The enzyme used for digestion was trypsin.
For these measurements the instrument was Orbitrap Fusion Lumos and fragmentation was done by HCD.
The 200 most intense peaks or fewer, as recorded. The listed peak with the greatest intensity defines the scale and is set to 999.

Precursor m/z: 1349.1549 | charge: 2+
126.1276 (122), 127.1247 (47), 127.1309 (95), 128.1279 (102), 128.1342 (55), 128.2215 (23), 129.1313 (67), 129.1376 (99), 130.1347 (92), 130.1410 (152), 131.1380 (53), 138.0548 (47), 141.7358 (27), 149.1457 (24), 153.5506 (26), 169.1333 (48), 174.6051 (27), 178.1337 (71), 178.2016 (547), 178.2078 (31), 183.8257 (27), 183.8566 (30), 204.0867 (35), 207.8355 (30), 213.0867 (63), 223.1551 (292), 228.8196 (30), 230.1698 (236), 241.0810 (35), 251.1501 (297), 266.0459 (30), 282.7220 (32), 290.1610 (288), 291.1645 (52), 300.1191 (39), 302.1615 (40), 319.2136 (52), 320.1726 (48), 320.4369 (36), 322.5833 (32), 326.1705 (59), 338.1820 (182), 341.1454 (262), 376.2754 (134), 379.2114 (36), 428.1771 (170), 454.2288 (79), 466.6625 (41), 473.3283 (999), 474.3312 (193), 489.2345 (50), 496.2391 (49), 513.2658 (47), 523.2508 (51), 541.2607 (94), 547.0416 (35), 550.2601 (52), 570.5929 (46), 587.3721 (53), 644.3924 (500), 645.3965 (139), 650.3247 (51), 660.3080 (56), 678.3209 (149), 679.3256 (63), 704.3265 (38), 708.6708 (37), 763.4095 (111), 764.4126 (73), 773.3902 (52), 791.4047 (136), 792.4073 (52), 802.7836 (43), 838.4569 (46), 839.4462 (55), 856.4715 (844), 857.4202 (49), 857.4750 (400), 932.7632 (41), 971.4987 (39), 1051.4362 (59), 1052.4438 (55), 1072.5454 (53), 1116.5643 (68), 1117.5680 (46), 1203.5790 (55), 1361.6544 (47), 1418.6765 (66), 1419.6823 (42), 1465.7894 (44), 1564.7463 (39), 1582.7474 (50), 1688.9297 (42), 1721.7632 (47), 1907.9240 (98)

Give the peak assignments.
376.2754 -> y(1), 473.3283 -> y(2), 587.3721 -> y(3), 644.3924 -> y(4), 856.4715 -> y(6), 971.4987 -> y(7), 1072.5454 -> y(8), 1203.5790 -> y(9), 1361.6544 -> y(11), 1418.6765 -> y(12), 251.1501 -> b(2), 338.1820 -> b(3), 550.2601 -> b(5), 678.3209 -> b(6), 791.4047 -> b(7), 1116.5643 -> b(10), 838.4569 -> y(6)-H2O, 839.4462 -> y(6)-NH3, 320.1726 -> b(3)-H2O, 660.3080 -> b(6)-H2O, 773.3902 -> b(7)-H2O, 223.1551 -> a(2), 650.3247 -> a(6), 763.4095 -> a(7), 213.0867 -> int(PD), 300.1191 -> int(SPD), 326.1705 -> int(PVE), 341.1454 -> int(PDQ), 428.1771 -> int(SPDQ), 454.2288 -> int(PDQL), 489.2345 -> int(PVEY), 230.1698 -> whole tag, 126.1276 -> reporter ion, 127.1247 -> reporter ion, 127.1309 -> reporter ion, 128.1279 -> reporter ion, 128.1342 -> reporter ion, 129.1313 -> reporter ion, 129.1376 -> reporter ion, 130.1347 -> reporter ion, 130.1410 -> reporter ion, 131.1380 -> reporter ion, 474.3312 -> y(2) 13C, 645.3965 -> y(4) 13C, 679.3256 -> b(6) 13C, 764.4126 -> a(7) 13C, 792.4073 -> b(7) 13C, 857.4750 -> y(6) 13C, 1117.5680 -> b(10) 13C, 1419.6823 -> y(12) 13C

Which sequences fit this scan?
HISPDQLPVEYGGTMTDPDGNPK[TMT6plex]
Assignment confidence: firm, 99%

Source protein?
SEC14-like protein 2 (Sec14l2, Q99J08), residues 231 to 253.

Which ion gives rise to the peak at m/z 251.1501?
Ion: b(2). m/z: 251.1501. Corresponds to the first 2 residues (HI), charge 1+.